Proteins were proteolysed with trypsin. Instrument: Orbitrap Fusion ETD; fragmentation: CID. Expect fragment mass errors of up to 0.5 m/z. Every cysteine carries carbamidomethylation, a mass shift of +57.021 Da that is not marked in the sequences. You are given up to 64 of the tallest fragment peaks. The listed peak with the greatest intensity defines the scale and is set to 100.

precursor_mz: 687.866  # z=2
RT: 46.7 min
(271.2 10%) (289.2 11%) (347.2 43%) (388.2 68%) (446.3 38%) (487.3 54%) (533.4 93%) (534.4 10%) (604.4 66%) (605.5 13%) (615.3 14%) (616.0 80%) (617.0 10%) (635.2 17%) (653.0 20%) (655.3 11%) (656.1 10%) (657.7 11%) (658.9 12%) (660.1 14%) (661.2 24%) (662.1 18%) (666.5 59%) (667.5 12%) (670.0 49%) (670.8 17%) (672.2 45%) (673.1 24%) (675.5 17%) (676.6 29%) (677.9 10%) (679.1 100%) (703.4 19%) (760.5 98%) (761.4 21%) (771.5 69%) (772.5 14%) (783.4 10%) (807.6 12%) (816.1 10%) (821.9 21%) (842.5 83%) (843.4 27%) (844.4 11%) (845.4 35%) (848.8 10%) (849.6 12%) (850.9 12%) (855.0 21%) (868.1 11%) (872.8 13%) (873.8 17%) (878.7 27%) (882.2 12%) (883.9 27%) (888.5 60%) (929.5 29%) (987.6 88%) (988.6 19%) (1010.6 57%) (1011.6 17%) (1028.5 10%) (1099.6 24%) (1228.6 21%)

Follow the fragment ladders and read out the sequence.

The precursor is at m/z 687.866, its charge is 2+, and its neutral mass is 1373.717 Da.

Reading the y ions from the C-terminus, with water plus a proton (19.018) as the start:
y 347.2: +328.2 = a gap of unknown composition
y 446.3: +99.1 = V
y 533.4: +87.1 = S
y 604.4: +71.0 = A
y 703.4: +99.0 = V
y 760.5: +57.1 = G
y 888.5: +128.0 = K/Q
y 987.6: +99.1 = V
Interval from the last y ion to the full peptide (MH+): 387.1 = a gap of unknown composition

Stepping through the b ions from the N-terminus, beginning from a proton (1.007):
b 289.2: +288.2 = a mass that would fit C(+57.02) + K/Q
b 388.2: +99.0 = V
b 487.3: +99.1 = V
b 615.3: +128.0 = K/Q
b 771.5: +156.2 = a mass that would fit R, or G + V
b 842.5: +71.0 = A
b 929.5: +87.0 = S
b 1028.5: +99.0 = V
b 1099.6: +71.1 = A
b 1228.6: +129.0 = E
MH+ less water exceeds the last b ion by 128.1, corresponding to K/Q

Sequence with mass gaps: [288.2 Da]VV(K/Q)GVASVAE(K/Q).

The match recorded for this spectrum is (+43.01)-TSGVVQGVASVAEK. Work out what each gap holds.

The gap of 288.2 is (+43.01)-TSG, calculated 288.107.
The whole peptide comes to 1373.715 Da, against 1373.717 measured.

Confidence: 90%
Fragment ions:
271.2 b3-H2O
289.2 b3
347.2 y3
388.2 b4
446.3 y4
487.3 b5
533.4 y5
534.4 y5 M+1
604.4 y6
605.5 y6 M+1
615.3 b6
616.0 y13++
655.3 b7-NH3
679.1 p-H2O++
703.4 y7
760.5 y8
761.4 y8 M+1
771.5 b8
772.5 b8 M+1
842.5 b9
843.4 b9 M+1
888.5 y9
929.5 b10
987.6 y10
988.6 y10 M+1
1010.6 b11-H2O
1028.5 b11
1099.6 b12
1228.6 b13